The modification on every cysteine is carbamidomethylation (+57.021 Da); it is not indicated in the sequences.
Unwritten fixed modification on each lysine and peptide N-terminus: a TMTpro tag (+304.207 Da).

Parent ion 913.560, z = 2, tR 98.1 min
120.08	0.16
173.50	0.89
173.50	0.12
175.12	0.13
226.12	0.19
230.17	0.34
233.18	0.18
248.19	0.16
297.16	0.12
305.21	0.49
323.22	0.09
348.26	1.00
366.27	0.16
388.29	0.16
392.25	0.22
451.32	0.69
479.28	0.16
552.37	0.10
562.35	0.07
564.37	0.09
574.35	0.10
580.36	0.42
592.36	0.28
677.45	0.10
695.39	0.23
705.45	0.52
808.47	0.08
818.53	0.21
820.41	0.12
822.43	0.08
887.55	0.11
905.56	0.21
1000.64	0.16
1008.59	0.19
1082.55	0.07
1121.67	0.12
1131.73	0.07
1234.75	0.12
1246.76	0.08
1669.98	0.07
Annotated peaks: 451.32 -> y1, 580.36 -> y2, 695.39 -> y3, 808.47 -> y4, 1008.59 -> y6, 1121.67 -> y7, 1234.75 -> y8, 392.25 -> b1, 479.28 -> b2, 592.36 -> b3, 705.45 -> b4, 818.53 -> b5, 905.56 -> b6, 1131.73 -> b8, 1246.76 -> b9, 562.35 -> y2-H2O, 574.35 -> b3-H2O, 887.55 -> b6-H2O, 1000.64 -> b7-H2O, 564.37 -> a3, 677.45 -> a4, 305.21 -> tag ion
Assignment: SSILLSLIDEK (confident)
Modified residues: only the fixed ones
Share of listed intensity explained: 53%
Bond coverage: 10 of 10
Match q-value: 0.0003
Organism: Rattus norvegicus
Neutral mass: 1825.105 Da

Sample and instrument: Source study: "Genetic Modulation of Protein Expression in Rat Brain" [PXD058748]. In terms of species, the sample is from Rattus norvegicus. Recorded for this sample: material: whole brain. Cleavage enzyme: trypsin. Precursors were fragmented using HCD; instrument: Orbitrap Fusion.